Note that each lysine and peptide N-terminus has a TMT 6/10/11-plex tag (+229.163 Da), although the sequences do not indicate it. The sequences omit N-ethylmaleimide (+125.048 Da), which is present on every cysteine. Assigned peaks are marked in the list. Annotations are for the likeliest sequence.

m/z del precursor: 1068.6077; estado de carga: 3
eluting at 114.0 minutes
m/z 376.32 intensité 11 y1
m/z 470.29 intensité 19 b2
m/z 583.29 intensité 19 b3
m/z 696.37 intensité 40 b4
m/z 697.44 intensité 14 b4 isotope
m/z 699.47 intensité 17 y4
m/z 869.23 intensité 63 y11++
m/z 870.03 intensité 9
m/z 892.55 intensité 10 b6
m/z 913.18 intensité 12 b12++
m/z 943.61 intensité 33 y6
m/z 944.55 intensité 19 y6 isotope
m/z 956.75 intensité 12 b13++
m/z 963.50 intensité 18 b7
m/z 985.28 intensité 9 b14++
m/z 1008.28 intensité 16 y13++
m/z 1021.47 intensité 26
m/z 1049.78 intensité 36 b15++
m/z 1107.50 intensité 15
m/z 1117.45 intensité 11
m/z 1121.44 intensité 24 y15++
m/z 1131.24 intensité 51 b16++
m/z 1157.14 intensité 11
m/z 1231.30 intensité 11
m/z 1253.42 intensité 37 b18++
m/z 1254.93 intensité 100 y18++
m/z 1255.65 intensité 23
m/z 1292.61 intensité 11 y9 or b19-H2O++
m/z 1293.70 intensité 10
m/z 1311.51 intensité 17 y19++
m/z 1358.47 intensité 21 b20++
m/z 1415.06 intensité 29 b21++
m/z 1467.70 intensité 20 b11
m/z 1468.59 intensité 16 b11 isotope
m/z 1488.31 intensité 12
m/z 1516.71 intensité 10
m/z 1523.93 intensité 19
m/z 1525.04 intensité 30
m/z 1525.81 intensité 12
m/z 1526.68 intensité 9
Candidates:
- EE[Dehydrated]IIPVAPEYDKSGEYPFPLIK, 0.45
- E[Dehydrated]EIIPVAPEYDKSGEYPFPLIK, 0.45
Species: Mus musculus; Observed mass: 3202.801 Da

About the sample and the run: Material from Mus musculus was analysed. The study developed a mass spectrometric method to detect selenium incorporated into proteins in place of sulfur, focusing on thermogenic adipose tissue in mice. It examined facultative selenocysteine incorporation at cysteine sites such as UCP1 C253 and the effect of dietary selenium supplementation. Digestion was done with trypsin. Instrument = LTQ Orbitrap Velos; fragmentation = CID. Low-resolution MS/MS; allow 0.5 m/z on fragment masses.